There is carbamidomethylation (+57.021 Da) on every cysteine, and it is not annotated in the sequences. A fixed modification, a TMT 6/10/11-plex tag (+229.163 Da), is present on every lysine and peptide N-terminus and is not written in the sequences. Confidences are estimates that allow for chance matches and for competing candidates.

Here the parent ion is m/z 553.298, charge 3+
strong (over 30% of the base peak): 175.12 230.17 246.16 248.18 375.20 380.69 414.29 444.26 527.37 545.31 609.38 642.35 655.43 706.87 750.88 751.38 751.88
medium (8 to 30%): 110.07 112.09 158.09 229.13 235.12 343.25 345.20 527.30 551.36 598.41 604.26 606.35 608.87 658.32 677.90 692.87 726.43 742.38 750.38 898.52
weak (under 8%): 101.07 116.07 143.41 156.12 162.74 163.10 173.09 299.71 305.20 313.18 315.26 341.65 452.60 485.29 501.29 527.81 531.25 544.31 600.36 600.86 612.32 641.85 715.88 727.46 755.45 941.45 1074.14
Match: LALAGAGDRNDEAR
Confidence: very high
Competing matches: none
Chemical formula: C65[13C]4H117N22[15N]O24; Theoretical neutral mass: 1656.8746 Da; Matched intensity: 51%; Backbone bonds with an ion: 10 of 13; Protein's organism: Qipengyuania flava; Observed mass: 1656.872 Da; Residues the ladder does not order: A6-D8, N10-D11
Fragment ions: 112.09 = R-NH3 immonium; 158.09 = y1-NH3; 175.12 = y1; 229.13 = y2-NH3; 230.17 = cleaved tag; 246.16 = y2; 313.18 = int. ALAG; 315.26 = a1; 343.25 = b1; 375.20 = y3; 380.69 = y6^2+; 414.29 = b2; 527.37 = b3; 527.81 = b9^2+; 598.41 = b4; 604.26 = y5; 642.35 = b11^2+; 655.43 = b5; 658.32 = y13^2+; 706.87 = b12^2+; 742.38 = b13^2+; 898.52 = b8

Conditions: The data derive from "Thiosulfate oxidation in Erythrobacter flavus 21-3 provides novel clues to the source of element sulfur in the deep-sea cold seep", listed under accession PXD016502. Organism: Qipengyuania flava. Conditions of this sample: strain: 21-3; genome: CP032228; material: cells; genotype: wild type; medium: 2216E marine broth in artificial seawater. Digestion protease: trypsin. Which instrument and fragmentation? Q Exactive Plus and HCD.